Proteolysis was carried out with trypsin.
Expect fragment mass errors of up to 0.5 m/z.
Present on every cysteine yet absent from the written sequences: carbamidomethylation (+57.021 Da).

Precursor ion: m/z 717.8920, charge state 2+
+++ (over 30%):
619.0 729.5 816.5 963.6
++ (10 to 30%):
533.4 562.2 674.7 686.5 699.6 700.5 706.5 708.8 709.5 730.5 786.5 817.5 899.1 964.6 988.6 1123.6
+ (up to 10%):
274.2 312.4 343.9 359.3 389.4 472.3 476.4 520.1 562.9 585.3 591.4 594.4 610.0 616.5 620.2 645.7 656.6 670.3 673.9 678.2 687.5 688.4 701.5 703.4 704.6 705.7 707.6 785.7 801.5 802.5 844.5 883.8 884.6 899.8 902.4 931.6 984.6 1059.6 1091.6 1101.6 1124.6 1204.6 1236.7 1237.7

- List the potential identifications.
  * VVLCFSPVGSTLR - near certain

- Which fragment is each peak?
  y3+ (389.4) | b4+ (472.3) | y4+ (476.4) | y5+ (533.4) | y10++ (562.2) | a5+ (591.4) | y11-H2O++ (610.0) | y11++ (619.0) | b6-H2O+ (688.4) | b6+ (706.5) | b6+ iso1 (707.6) | parent-H2O++ (708.8) | y7+ (729.5) | y7+ iso1 (730.5) | y8+ (816.5) | y8+ iso1 (817.5) | b8-H2O+ (884.6) | b8+ (902.4) | a9+ (931.6) | y9+ (963.6) | y9+ iso1 (964.6) | y10+ (1123.6) | y10+ iso1 (1124.6) | y11+ (1236.7) | y11+ iso1 (1237.7)